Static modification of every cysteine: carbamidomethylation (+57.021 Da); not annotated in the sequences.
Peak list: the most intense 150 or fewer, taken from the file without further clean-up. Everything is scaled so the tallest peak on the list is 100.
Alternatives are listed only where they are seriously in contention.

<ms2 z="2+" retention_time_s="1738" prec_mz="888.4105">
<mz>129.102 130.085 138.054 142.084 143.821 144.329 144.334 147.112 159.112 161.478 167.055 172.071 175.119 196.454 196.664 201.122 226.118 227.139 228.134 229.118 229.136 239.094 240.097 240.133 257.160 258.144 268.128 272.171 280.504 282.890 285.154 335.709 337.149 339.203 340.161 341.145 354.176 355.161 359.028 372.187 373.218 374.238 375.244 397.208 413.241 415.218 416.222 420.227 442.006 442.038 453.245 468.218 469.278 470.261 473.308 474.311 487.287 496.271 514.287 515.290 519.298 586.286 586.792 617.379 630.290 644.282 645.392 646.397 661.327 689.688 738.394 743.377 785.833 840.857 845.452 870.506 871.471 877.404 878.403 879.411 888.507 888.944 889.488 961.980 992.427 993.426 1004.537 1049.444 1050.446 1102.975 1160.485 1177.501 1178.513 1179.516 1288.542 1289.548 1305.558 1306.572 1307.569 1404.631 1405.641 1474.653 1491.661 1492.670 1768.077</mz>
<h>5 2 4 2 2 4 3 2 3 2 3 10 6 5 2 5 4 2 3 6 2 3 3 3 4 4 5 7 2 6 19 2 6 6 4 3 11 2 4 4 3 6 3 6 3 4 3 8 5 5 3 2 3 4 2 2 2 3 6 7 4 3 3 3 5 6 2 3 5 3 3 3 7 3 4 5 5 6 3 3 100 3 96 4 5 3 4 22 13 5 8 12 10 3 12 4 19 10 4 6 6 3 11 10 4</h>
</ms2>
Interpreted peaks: 175.119 (y1); 272.171 (y2); 373.218 (y3); 661.327 (y6); 877.404 (y8); 992.427 (y9); 1049.444 (y10); 1177.501 (y11); 1305.558 (y12); 1404.631 (y13); 1491.661 (y14); 172.071 (b2); 285.154 (b3); 372.187 (b4); 1160.485 (y11-NH3); 1288.542 (y12-NH3); 644.282 (y12-H2O^2); 268.128 (b3-NH3); 354.176 (b4-H2O); 355.161 (b4-NH3); 453.245 (b5-H2O); 257.160 (a3); 201.122 (int LS); 228.134 (int VQ); 240.133 (int GLS-H2O); 258.144 (int GLS); 878.403 (y8+i); 879.411 (y8+2i); 993.426 (y9+i); 1050.446 (y10+i); 1178.513 (y11+i); 1179.516 (y11+2i); 1289.548 (y12-NH3+i); 1306.572 (y12+i); 1307.569 (y12+2i); 1405.641 (y13+i); 1492.670 (y14+i)
Peptide call: NGLSVQQGDSESNSTPR (confident)
Bonds covered: 12 of 16 | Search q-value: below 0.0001 | Species: Sparus aurata | Precursor neutral mass: 1774.806 Da | Residues whose order the peaks leave open: N1-G2, S10-E11, S12-S14

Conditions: This one is from Sparus aurata. Sample conditions: material: skin mucus; treatment: hypoxia. The sample was digested using trypsin. Tandem mass spectra were obtained on Q Exactive.